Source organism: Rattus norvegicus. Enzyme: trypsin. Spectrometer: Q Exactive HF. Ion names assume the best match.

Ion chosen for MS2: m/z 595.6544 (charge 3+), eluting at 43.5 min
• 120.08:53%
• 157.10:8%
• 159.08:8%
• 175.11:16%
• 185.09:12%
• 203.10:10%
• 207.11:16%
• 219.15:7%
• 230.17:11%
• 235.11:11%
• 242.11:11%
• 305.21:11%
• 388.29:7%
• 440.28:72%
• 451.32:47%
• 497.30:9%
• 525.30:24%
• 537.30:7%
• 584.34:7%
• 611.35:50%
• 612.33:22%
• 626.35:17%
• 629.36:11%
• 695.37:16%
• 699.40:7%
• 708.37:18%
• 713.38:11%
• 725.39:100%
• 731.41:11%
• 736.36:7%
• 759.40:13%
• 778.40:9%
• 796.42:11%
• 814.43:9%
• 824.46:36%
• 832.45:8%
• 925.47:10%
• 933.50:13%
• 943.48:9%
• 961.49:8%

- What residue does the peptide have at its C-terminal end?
  That is lysine (K).

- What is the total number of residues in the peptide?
  Its length is 10 residues.

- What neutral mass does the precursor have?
  The expression (m/z − 1.00728) × 3 evaluates to 1783.941 Da.

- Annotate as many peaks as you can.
  y1+ 451.32
y2+ 611.35
y3+ 725.39
y4+ 824.46
b5+ 814.43
b6+ 961.49
y3-NH3+ 708.37
b5-H2O+ 796.42
b6-H2O+ 943.48
a6+ 933.50
int. TG 159.08
int. SF-CO 207.11
int. SF 235.11
immonium F 120.08
tag ion 305.21

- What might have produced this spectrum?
  [+304.2071]-TTGYSFVNC[+57.0215]K[+304.2071] (99%)

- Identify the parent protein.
  Elongation factor Ts, mitochondrial (Tsfm, Q9QYU2), residues 55 to 64.

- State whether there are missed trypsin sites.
  No, none.

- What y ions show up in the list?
  y1, y2, y3 and y4.